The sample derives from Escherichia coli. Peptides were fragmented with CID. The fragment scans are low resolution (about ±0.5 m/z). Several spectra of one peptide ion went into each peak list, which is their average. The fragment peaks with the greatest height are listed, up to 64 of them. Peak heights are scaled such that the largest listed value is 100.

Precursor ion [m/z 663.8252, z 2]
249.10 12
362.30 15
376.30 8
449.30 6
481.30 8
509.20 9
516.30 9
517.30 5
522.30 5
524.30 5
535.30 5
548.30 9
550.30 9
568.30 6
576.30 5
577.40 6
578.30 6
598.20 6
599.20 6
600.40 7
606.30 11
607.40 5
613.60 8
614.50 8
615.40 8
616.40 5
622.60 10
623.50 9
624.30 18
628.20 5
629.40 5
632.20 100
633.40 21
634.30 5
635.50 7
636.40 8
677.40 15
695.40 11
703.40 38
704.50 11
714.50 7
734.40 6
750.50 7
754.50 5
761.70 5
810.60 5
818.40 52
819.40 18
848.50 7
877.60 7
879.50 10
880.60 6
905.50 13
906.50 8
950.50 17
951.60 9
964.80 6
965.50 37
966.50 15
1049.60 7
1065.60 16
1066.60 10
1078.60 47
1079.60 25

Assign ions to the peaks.
632.20 y5; 818.40 y7; 1078.60 y9; 703.40 y6; 965.50 y8; 1079.60 y9 13C; 624.30 b5; 819.40 y7 13C; 966.50 y8 13C; 362.30 b3; 677.40 b6-H2O; 905.50 b8; 249.10 b2; 695.40 b6; 704.50 y6 13C; 606.30 b5-H2O; 509.20 b4; 615.40 y5-NH3; 906.50 b8 13C; 481.30 a4; 535.30 y4; 607.40 b5-H2O 13C

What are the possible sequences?
TM(+15.99)LFDAPLQM(+15.99)K
ID confidence: near certain

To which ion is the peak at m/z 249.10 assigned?
It is b2 at m/z 249.10: the first 2 residues (TM), charge 1+.